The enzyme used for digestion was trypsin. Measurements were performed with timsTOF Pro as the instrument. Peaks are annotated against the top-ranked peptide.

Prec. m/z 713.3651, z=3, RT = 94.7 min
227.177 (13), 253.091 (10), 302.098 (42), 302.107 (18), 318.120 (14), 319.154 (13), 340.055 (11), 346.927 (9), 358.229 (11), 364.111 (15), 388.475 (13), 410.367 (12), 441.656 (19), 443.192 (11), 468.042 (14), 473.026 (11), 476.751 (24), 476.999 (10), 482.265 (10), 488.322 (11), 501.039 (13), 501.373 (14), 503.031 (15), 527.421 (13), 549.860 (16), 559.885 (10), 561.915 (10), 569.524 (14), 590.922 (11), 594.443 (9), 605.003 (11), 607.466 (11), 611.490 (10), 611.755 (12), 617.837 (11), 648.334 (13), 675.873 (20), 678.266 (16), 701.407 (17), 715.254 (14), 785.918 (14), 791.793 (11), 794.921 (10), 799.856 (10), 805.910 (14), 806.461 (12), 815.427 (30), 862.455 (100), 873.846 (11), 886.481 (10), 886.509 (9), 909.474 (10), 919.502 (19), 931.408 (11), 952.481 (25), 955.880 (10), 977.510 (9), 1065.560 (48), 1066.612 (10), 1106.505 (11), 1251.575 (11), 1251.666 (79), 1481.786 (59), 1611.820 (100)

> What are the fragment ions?
488.322 -> y4+; 815.427 -> y7+ +DPD; 952.481 -> y8+ +H; 476.751 -> y8++; 1065.560 -> y9+ +L; 1251.666 -> y11+ +SV; 675.873 -> y12++ +V; 1481.786 -> y13+ +M; 805.910 -> y14++ +E; 862.455 -> y15++ +L; 302.098 -> b3+ +DAD; 617.837 -> y11-NH3++

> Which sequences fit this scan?
DADILEMVSVLHDPDTVLR (99%)